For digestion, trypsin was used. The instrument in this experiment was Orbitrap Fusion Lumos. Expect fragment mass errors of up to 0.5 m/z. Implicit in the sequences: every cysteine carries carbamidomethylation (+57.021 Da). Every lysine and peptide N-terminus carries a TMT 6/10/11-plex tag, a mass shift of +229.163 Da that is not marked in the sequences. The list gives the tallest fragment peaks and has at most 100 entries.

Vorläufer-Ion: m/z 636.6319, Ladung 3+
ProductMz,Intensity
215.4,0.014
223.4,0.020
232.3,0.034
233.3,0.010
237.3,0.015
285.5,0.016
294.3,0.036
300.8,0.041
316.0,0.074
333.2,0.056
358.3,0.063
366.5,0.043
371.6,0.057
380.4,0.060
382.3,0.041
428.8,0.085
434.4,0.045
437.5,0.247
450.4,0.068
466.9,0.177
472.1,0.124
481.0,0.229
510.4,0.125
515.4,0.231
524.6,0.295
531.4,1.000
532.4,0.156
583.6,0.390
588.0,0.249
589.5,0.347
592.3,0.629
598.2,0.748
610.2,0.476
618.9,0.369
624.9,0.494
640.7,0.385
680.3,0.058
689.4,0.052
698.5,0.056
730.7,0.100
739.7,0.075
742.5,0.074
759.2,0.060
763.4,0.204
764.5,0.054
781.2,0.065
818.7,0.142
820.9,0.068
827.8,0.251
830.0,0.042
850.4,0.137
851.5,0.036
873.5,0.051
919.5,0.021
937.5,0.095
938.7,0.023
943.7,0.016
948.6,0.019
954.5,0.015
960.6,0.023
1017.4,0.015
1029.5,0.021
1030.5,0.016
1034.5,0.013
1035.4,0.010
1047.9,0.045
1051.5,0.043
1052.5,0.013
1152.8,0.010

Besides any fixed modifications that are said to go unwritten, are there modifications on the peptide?
Affirmative: phosphorylation on S10.

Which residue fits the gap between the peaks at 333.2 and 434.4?
Observed 101.2, residue mass 101.0, matched to threonine (T).

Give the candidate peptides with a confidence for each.
* RSNATNSSYS(ph)PTTGR (99%)

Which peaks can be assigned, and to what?
531.4 [y5]; 640.7 [b10-H3PO4++]; 524.6 [b8++]; 437.5 [b6++]; 515.4 [b8-H2O++]; 481.0 [b7++]; 763.4 [y7-H3PO4]; 532.4 [y5 M+1]; 818.7 [b14-H3PO4++]; 850.4 [y8-H3PO4]; 472.1 [b7-H2O++ or b7-NH3++]; 937.5 [y9-H3PO4]; 739.7 [b12-H3PO4++]; 742.5 [b5-NH3]; 358.3 [a1]; 380.4 [b5++]; 759.2 [b5]; 333.2 [y3]; 764.5 [y7-H3PO4 M+1]; 873.5 [b6]; 434.4 [y4]; 1051.5 [y10-H3PO4]; 830.0 [b13-H2O++]; 300.8 [y6-H3PO4++]; 382.3 [y7-H3PO4++]; 294.3 [b3++]; 851.5 [y8-H3PO4 M+1]; 232.3 [y2]; 938.7 [y9-H3PO4 M+1]; 960.6 [b7]; 1029.5 [b8-H2O]; 1052.5 [y10-H3PO4 M+1]